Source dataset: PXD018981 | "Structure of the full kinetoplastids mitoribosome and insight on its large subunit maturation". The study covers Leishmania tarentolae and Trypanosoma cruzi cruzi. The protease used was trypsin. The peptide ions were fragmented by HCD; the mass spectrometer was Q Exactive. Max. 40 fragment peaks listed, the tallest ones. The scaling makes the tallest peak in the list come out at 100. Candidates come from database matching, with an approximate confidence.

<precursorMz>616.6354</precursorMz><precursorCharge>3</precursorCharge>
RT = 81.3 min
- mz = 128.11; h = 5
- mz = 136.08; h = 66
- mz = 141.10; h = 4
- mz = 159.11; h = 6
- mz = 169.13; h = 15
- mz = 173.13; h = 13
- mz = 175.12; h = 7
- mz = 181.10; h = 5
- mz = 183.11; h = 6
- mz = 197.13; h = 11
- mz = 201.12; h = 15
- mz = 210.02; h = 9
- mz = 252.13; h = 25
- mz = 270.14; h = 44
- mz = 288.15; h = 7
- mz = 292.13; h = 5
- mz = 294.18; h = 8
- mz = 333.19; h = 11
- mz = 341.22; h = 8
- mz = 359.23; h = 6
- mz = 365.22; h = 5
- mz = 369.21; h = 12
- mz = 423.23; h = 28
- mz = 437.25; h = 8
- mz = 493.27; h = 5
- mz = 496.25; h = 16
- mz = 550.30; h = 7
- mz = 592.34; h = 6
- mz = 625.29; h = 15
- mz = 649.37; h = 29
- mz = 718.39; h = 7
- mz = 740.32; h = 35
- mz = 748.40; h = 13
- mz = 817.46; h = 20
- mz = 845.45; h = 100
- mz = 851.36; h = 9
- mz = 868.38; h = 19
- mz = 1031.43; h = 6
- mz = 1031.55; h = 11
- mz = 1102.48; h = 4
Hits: {"VPPVAGAGPAYQDEYGTR": "high, 99%"}
PTMs: none; Calculated monoisotopic mass: 1846.8850 Da; Matched intensity: 46%; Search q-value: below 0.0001; Protein match: Uncharacterized protein (LtaPh_0508800, A0A640K953); Species: Leishmania tarentolae; Residues the ladder does not order: V1-P2, V4-A7, G16-T17
Peak assignments:
ion	m/z
Y immonium	136.08
a2	169.13
y1	175.12
b2	197.13
int. YQ	292.13
b3	294.18
y3	333.19
int. PPVA	365.22
int. PPVAGA	493.27
y4	496.25
b7	592.34
y5	625.29
b8	649.37
y6	740.32
b10	817.46
y7-NH3	851.36
y7	868.38
y8	1031.43
y9	1102.48